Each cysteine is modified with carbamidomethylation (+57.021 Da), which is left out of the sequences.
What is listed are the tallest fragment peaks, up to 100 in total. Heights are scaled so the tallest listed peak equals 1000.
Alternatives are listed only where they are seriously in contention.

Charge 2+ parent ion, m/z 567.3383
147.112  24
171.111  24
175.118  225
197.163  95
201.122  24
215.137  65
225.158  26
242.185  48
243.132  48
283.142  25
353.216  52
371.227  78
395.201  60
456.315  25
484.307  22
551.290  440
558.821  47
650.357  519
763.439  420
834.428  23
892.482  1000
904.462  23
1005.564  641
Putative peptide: KLEIVGVGYR
Confidence: almost certain, 99%
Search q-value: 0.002
Annotation: y1 = 175.118, y3 = 395.201, y5 = 551.290, y6 = 650.357, y7 = 763.439, y8 = 892.482, y9 = 1005.564, b2 = 242.185, b3 = 371.227, b4 = 484.307, b2-NH3 = 225.158, b3-H2O = 353.216, a4 = 456.315, precursor-NH3++ = 558.821, internal LE-CO = 215.137, internal LE = 243.132

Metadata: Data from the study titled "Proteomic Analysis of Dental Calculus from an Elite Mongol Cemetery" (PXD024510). Sample conditions: organism: Homo sapiens; material: dental calculus (archaeological); extract: SP3 protein extraction, trypsin digest. Digestion protease: trypsin. Measurements were performed with Q Exactive as the instrument.